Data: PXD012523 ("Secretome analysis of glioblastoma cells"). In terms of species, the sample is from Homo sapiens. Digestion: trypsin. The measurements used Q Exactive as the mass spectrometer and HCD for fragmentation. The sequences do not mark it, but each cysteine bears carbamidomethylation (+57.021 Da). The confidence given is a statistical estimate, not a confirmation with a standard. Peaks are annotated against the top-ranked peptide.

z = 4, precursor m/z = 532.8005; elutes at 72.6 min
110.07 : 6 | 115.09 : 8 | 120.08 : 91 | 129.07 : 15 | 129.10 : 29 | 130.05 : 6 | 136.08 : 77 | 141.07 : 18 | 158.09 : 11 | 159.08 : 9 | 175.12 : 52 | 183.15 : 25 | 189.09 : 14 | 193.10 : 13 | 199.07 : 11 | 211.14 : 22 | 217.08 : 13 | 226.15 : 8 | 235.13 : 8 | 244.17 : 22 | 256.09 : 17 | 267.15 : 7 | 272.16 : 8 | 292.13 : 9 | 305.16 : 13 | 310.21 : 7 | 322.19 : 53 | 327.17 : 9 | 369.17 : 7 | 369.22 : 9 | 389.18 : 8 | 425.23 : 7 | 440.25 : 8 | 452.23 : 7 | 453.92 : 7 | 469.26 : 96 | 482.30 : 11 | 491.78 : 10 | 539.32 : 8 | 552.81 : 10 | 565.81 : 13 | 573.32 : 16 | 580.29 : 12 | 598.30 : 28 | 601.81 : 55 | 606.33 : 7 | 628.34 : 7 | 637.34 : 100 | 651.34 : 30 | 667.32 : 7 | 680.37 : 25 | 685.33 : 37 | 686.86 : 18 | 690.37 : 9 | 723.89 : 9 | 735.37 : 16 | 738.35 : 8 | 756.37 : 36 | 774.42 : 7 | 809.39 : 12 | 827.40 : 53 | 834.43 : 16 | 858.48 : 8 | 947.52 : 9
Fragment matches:
imm H 110.07
imm F 120.08
y1-H2O 129.10
imm Y 136.08
b2-H2O 141.07
b2 159.08
y2-H2O 226.15
y2 244.17
b3 272.16
internal PIV 310.21
b4 369.22
internal PYQ 389.18
y11+++ 453.92
b5 482.30
y11++ 680.37
y12++ 723.89
y13++ 774.42
y7 858.48
Matches: {"TGIPIVTSPYQIHFTKTPK": "firm, 99%"}
Chemical formula: C100H158N24O27; Precursor mass error: +0.0 ppm; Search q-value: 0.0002